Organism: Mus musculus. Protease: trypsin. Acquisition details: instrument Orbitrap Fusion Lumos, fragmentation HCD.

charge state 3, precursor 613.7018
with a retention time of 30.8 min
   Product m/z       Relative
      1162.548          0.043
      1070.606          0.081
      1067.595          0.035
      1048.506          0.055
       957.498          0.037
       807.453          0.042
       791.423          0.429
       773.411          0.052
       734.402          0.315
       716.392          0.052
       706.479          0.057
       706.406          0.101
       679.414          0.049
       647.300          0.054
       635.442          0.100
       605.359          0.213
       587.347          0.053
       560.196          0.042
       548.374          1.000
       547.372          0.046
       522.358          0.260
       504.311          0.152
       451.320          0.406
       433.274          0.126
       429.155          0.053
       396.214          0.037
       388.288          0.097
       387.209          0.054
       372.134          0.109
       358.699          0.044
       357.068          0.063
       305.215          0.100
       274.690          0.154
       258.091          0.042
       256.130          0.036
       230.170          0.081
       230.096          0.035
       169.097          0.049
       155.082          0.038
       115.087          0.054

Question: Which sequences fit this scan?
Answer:
* TK[+304.2071]GDTPASAALAK[+304.2071] (confidence 99%)

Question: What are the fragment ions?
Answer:
- y1, 451.320
- y2, 522.358
- y3, 635.442
- y4, 706.479
- b4, 706.406
- b5, 807.453
- tag ion, 305.215

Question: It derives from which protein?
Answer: MICOS complex subunit MIC60 (Immt, E9Q800), residues 131 to 143.

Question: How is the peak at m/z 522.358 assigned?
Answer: m/z 522.358 is due to y2, that is, the last 2 residues (AK), charge 1+.

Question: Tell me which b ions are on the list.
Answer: b4 and b5.